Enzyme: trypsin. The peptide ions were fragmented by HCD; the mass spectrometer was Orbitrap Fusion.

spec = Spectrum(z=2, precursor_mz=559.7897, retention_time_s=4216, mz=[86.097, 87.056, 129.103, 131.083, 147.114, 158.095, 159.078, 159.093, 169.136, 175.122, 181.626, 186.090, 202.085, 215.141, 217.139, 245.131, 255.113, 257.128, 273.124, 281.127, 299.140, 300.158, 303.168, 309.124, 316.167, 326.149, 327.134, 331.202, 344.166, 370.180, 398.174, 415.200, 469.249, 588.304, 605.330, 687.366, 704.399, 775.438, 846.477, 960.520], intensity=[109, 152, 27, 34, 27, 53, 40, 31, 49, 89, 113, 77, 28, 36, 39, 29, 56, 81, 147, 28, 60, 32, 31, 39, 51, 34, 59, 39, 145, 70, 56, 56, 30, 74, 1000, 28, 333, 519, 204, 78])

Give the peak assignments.
- y1, 175.122
- y4, 605.330
- y5, 704.399
- y6, 775.438
- y7, 846.477
- y8, 960.520
- b2, 159.078
- b3, 273.124
- b4, 344.166
- b5, 415.200
- y1-NH3, 158.095
- y4-NH3, 588.304
- y5-NH3, 687.366
- b3-H2O, 255.113
- b4-H2O, 326.149
- b4-NH3, 327.134
- b5-NH3, 398.174
- a2, 131.083
- a3, 245.131
- a4, 316.167
- NA internal, 186.090
- SN internal, 202.085
- NAA internal, 257.128
- imm N, 87.056
- imm W, 159.093

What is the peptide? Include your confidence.
ASNAAVPFWR 99%

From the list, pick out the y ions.
y1, y4, y5, y6, y7 and y8.

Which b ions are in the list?
b2, b3, b4 and b5.

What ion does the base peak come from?
mz=605.330; ion=y4; description=the last 4 residues (PFWR), charge 1+

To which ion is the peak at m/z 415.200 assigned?
At m/z 415.200 the ion is b5, which denotes the first 5 residues (ASNAA), charge 1+.